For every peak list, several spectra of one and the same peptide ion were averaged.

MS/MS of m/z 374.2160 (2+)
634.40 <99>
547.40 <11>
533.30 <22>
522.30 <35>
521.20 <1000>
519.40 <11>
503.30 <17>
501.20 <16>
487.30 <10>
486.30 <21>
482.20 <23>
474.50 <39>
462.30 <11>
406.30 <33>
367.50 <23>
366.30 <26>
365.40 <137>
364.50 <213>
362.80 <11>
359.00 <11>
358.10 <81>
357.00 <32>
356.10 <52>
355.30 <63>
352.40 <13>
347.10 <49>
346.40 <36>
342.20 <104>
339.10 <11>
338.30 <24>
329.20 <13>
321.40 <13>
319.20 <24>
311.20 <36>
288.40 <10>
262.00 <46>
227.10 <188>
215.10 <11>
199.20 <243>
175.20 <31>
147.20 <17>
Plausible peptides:
1. LLDSATK - 90%
2. LIDSATK - 5%
I/L variants: identical fragment masses.
Molecular formula: C32H58N8O12
Calculated mass: 746.4174 Da
Bond coverage: 4 of 6
Order not shown by the fragments: A5-K7
Peak assignments, taking the likeliest candidate:
a2	199.20
b2	227.10
y3	319.20
b3	342.20
y4	406.30
b5-H2O	482.20
y5	521.20
y5 iso1	522.30
y6	634.40

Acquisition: Sampled organism(s): Schizosaccharomyces pombe. Fragmentation type: CID. MS2 resolution: low (0.5 m/z tolerance).